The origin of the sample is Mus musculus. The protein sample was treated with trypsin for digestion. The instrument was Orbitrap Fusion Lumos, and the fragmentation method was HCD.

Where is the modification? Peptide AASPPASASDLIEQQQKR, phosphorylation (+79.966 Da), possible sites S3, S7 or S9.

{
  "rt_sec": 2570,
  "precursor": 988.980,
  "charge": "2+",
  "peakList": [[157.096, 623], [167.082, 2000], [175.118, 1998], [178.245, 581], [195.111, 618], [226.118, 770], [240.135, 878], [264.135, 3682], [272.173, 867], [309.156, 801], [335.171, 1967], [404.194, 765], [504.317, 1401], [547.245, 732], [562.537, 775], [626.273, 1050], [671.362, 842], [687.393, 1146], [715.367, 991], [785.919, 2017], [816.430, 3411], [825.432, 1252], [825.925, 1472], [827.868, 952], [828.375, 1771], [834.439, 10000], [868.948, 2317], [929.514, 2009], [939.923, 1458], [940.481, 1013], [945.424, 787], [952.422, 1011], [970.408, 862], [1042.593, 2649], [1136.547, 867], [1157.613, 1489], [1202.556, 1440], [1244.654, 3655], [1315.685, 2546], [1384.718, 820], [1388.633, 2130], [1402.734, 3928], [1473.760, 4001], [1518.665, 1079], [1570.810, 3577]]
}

A fit to y15++ at 834.439, y12 at 1402.734 and y13 at 1473.760 is obtained with S3 and not with S7. The site that agrees with y15++ at 834.439, y12 at 1402.734 and y13 at 1473.760 is S3 and not S9. The modification resides on S3; written in full, AAS(+79.97)PPASASDLIEQQQKR.

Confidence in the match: 0.99
Ion assignments: 175.118: y1, 195.111: int. PP, 309.156: b4-H3PO4, 687.393: y5, 785.919: y14++, 816.430: y6, 825.432: y15-H2O++, 825.925: y15-NH3++, 834.439: y15++, 868.948: y16-H3PO4++, 929.514: y7, 1042.593: y8, 1157.613: y9, 1244.654: y10, 1315.685: y11, 1384.718: y12-H2O, 1402.734: y12, 1473.760: y13, 1570.810: y14